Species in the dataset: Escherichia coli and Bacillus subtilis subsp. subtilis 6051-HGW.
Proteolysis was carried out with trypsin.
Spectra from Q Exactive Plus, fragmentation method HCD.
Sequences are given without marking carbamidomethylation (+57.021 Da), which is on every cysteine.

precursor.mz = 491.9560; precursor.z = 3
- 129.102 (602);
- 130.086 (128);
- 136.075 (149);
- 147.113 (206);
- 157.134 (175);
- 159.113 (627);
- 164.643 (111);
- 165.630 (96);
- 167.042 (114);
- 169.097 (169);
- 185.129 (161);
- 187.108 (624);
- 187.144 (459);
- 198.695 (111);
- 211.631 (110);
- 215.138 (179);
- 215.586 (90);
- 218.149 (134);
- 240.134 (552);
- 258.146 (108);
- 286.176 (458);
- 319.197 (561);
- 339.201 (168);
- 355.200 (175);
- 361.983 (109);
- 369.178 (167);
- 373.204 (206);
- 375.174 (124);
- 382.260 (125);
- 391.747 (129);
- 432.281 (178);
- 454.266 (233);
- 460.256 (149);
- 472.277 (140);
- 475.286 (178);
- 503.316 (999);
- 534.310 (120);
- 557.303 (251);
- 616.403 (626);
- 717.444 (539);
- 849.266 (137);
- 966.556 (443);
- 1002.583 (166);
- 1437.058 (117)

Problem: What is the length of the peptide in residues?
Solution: The peptide has 15 residues.

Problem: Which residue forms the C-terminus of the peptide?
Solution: Lysine (K).

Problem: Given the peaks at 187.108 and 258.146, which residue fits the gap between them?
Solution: The residue matching the gap of 71.038 is alanine (A), residue mass 71.037.

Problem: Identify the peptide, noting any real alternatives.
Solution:
- VSALTPSTTLAITAK [confident]

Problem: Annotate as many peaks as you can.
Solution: [(129.102, "y1-H2O"), (130.086, "y1-NH3"), (147.113, "y1"), (157.134, "internal AL-CO"), (159.113, "a2"), (169.097, "b2-H2O"), (185.129, "internal AL"), (187.108, "b2"), (187.144, "internal LT-CO"), (215.138, "internal LT"), (218.149, "y2"), (240.134, "b3-H2O"), (258.146, "b3"), (286.176, "internal ALT"), (319.197, "y3"), (432.281, "y4"), (454.266, "b5-H2O"), (472.277, "b5"), (503.316, "y5"), (616.403, "y6"), (717.444, "y7"), (1002.583, "y10")]

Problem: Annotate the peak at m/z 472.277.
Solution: Peak m/z 472.277 -> b5: the first 5 residues (VSALT), charge 1+.

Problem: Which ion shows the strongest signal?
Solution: m/z 503.316 is y5: the last 5 residues (AITAK), charge 1+.

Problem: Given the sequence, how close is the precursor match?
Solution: Error in ppm: +0.8 (calculated m/z 491.9556).